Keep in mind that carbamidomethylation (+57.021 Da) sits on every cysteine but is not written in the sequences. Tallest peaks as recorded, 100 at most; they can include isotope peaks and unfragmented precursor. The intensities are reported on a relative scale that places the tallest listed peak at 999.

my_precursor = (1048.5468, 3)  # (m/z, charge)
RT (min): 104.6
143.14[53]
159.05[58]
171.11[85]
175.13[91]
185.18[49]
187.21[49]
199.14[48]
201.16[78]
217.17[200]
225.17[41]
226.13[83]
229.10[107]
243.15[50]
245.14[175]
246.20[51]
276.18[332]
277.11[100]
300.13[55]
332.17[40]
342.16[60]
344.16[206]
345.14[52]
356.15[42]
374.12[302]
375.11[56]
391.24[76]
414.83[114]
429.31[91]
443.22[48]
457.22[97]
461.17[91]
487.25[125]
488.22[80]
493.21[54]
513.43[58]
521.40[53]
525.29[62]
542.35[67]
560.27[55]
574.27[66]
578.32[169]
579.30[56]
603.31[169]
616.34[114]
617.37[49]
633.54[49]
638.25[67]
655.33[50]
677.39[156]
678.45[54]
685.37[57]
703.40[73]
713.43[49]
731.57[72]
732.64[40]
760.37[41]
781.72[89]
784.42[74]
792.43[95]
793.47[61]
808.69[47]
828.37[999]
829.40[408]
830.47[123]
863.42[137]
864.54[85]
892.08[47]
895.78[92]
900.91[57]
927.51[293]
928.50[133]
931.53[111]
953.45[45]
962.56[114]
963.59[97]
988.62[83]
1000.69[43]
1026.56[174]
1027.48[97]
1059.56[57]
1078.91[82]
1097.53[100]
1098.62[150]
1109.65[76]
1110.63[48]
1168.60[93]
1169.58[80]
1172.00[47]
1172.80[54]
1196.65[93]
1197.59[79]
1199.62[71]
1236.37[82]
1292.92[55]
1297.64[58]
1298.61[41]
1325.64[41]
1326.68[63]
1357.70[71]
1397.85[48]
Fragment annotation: 828.37 = y7, 829.40 = y7+i, 276.18 = y2, 374.12 = y3-NH3, 927.51 = y8, 1026.56 = y9, 603.31 = y5, 928.50 = y8+i, 414.83 = y7^2, 1097.53 = y10, 1027.48 = y9+i, 1168.60 = y11, 1196.65 = b11-H2O, 175.13 = y1, 781.72 = y22^3, 988.62 = b18^2 or b9, 1078.91 = y20^2, 1236.37 = y23^2, 1169.58 = y11+i, 1197.59 = b11-H2O+i, 391.24 = y3, 159.05 = a2, 1297.64 = y12, 1059.56 = b20^2, 900.91 = y17^2, 375.11 = y3-NH3+i, 560.27 = b5, 1292.92 = y24^2, 655.33 = b6-H2O, 187.21 = b2, 1298.61 = y12+i
Call: VSPFELESVLIEHPAVVEAAVVPQPDDTR
Probability: 0.99
Monoisotopic mass: 3142.6186 Da | Cleavages seen: 16 of 28 | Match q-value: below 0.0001 | Protein match: AMP-dependent synthetase and ligase (MSMEG_5650, A0R3Z5) | Protein positions: 450-478 | Organism: Mycolicibacterium smegmatis | Measured neutral mass: 3142.619 Da

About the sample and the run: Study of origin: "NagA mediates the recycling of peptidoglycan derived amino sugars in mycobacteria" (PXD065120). The sample material stems from Mycolicibacterium smegmatis. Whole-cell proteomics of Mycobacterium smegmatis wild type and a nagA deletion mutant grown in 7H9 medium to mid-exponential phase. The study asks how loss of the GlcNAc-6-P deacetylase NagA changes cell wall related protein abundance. Experimental condition: material: whole cells; medium: Middlebrook 7H9; time: mid-exponential phase (OD600 0.8); genotype: nagA deletion mutant. Digested with trypsin. The instrument used was Orbitrap Fusion. Fragments were measured at unit resolution, so match them within 0.5 m/z.